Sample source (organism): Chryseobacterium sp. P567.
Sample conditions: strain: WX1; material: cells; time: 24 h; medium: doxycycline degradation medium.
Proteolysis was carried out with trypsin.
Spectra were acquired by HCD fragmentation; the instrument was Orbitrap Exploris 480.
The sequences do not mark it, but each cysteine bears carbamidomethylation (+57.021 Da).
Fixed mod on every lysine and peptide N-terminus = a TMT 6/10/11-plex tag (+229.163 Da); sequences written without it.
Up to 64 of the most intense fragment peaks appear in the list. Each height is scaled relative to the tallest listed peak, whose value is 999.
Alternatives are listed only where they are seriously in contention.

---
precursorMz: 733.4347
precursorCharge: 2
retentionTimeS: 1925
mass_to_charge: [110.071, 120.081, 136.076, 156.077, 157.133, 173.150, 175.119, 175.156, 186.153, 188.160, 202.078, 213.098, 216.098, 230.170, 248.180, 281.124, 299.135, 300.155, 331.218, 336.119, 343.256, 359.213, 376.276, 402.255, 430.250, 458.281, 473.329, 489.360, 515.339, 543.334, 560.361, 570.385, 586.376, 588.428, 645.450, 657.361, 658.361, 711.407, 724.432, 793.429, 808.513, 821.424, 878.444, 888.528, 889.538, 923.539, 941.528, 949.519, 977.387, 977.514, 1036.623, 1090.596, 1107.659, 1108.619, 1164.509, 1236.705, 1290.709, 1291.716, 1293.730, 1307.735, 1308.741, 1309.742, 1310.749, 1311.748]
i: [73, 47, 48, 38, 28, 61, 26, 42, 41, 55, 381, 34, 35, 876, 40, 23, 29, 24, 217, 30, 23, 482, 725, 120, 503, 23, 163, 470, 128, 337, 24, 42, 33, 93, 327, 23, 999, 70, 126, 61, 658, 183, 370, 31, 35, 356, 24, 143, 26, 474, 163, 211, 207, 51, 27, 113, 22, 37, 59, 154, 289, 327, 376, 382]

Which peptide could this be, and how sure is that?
{"EAIDYGVIK": "secure"}

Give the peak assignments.
y1 376.276
y2 489.360
y3 588.428
y4 645.450
y5 808.513
y6 923.539
y7 1036.623
y8 1107.659
b1 359.213
b2 430.250
b3 543.334
b4 658.361
b5 821.424
b6 878.444
b7 977.514
b8 1090.596
a1 331.218
a2 402.255
a3 515.339
a5 793.429
a7 949.519
prec-H2O++ 724.432
int. AID 300.155
int. DYG 336.119
immonium Y 136.076
whole tag 230.170

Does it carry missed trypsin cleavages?
Count: 0.

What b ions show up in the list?
b1, b2, b3, b4, b5, b6, b7 and b8.

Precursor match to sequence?
The computed m/z is 733.4370; the error is therefore -3.1 ppm.

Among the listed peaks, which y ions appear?
y1, y2, y3, y4, y5, y6, y7 and y8.